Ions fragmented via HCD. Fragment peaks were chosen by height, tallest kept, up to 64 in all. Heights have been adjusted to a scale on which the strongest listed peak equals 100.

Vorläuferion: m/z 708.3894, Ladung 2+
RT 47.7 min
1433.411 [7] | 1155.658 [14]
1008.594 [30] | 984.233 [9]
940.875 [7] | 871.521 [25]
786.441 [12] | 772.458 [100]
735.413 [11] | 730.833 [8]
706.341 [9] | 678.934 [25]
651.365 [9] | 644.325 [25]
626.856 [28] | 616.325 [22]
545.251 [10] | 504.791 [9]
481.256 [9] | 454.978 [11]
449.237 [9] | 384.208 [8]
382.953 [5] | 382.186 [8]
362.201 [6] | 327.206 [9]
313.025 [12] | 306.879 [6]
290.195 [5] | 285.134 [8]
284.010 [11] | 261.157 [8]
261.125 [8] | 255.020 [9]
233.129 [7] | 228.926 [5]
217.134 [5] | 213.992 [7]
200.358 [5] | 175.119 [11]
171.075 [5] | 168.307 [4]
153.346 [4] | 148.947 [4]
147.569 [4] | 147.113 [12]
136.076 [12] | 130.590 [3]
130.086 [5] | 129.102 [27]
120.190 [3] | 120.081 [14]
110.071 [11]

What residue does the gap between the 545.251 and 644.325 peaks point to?
The peaks are 99.074 apart, matching valine (V) with residue mass 99.068.

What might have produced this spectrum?
* YPFHVPLLSSQK 99%

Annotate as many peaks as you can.
y(1): 147.113
y(3): 362.201
y(4): 449.237
y(7): 772.458
y(8): 871.521
y(9): 1008.594
y(9)²⁺: 504.791
y(10): 1155.658
y(11)²⁺: 626.856
b(2): 261.125
b(4): 545.251
b(5): 644.325
y(1)-H2O: 129.102
y(1)-NH3: 130.086
a(2): 233.129
a(5): 616.325
int(FH): 285.134
int(PFH): 382.186
int(PFHV): 481.256
immonium H: 110.071
immonium F: 120.081
immonium Y: 136.076

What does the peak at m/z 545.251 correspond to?
The ion observed at m/z 545.251 is b(4). It represents the first 4 residues (YPFH), charge 1+.